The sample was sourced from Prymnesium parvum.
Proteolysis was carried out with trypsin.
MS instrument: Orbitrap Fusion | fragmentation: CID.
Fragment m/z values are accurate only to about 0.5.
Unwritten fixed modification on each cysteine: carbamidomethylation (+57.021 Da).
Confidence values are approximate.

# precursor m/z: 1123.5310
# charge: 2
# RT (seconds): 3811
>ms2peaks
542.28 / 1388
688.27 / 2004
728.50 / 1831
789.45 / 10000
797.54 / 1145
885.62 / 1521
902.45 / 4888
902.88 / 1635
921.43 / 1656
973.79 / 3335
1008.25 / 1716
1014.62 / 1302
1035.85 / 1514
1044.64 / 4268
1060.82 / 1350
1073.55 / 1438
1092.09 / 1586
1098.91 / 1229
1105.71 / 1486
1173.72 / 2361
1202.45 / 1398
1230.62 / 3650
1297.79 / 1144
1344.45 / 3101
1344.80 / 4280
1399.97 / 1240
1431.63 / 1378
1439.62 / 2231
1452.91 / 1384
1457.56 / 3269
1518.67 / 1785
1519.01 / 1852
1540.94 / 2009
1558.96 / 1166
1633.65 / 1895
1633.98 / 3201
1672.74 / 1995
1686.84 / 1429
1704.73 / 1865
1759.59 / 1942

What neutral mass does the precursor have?
In daltons, 2245.047, from (m/z − 1.00728) × 2.

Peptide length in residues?
Peptide length = 25 residues.

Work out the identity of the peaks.
- y7, 789.45
- b11 or y8, 902.45
- y14, 1344.80
- y10, 1044.64
- y12, 1230.62
- y9, 973.79
- b18, 1457.56
- y17, 1633.98
- y11, 1173.72
- b18-H2O, 1439.62
- y6, 688.27
- b20, 1672.74
- b21, 1759.59
- y18, 1704.73
- y16, 1519.01
- b9, 728.50
- b14, 1073.55
- y18-H2O, 1686.84
- b15, 1202.45
- b7, 542.28
- y15, 1431.63
- b19, 1558.96
- b10-H2O, 797.54

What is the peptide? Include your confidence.
1. AAAAGEAADSSGGGEAALTNSALQR - 0.99

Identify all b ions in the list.
b7, b9, b14, b15, b18, b19, b20 and b21.

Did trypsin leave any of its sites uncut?
No missed cleavages.